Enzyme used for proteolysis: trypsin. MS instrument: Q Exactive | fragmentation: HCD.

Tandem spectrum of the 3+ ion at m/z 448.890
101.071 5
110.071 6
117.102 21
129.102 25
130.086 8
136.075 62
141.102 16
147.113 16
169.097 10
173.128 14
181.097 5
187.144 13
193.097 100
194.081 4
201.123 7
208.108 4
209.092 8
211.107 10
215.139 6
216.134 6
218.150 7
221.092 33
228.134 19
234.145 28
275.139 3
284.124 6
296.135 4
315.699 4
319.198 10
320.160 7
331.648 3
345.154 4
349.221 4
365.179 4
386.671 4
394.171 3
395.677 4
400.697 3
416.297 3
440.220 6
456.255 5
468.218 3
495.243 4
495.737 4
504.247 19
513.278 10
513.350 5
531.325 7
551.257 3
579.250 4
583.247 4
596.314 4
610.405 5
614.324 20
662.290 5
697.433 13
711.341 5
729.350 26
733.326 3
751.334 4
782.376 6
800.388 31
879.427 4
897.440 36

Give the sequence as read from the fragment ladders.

The precursor, m/z 448.890 with charge state 3+, has neutral mass 1343.648 Da.

y series, read from the C-terminus, starting from water plus a proton (19.018):
y1 147.113: +128.095 = K
y2 218.150: +71.037 = A
y3 319.198: +101.048 = T
y4 456.255: +137.057 = H
y5 513.278: +57.023 = G
y6 614.324: +101.046 = T
y7 729.350: +115.026 = D
y8 800.388: +71.038 = A
y9 897.440: +97.052 = P
End of the y ladder to MH+: 447.22 = an unassigned stretch

b ions read from the N-terminal end; the starting point is a proton (1.007):
b2 221.092: +220.085 = a mass that would fit G + Y
b3 320.160: +99.068 = V

From b 320.160, y 897.440 and the neutral mass: 128.06 = Q

Reading, N- to C-terminus: [220.085]VQPADTGHTAK (unresolved stretches are given as masses).

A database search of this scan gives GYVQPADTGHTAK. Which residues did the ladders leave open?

Gap 220.085 -> GY (220.085)
Calculated mass 1343.647 Da; observed 1343.648 Da.

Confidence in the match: very high, 99%
Fragment matches: {"immonium Q": 101.071, "immonium H": 110.071, "y1-H2O": 129.102, "y1-NH3": 130.086, "immonium Y": 136.075, "internal-PA-CO": 141.102, "y1": 147.113, "internal-PA": 169.097, "a2": 193.097, "y2-NH3": 201.123, "y2": 218.150, "b2": 221.092, "internal-VQ": 228.134, "internal-PAD": 284.124, "internal-TGH": 296.135, "y3": 319.198, "b3": 320.160, "y7++": 365.179, "y8++": 400.697, "y9-H2O++": 440.220, "y4": 456.255, "y10-H2O++": 504.247, "y5": 513.278, "internal-PADTGH": 579.250, "y6-H2O": 596.314, "y6": 614.324, "y7-H2O": 711.341, "y7": 729.350, "y8-H2O": 782.376, "y8": 800.388, "y9-H2O": 879.427, "y9": 897.440}
Further peaks fit a co-eluting peptide: TVSPPIRK [z=2] - y3 416.297, y4 513.350, y5 610.405, y6 697.433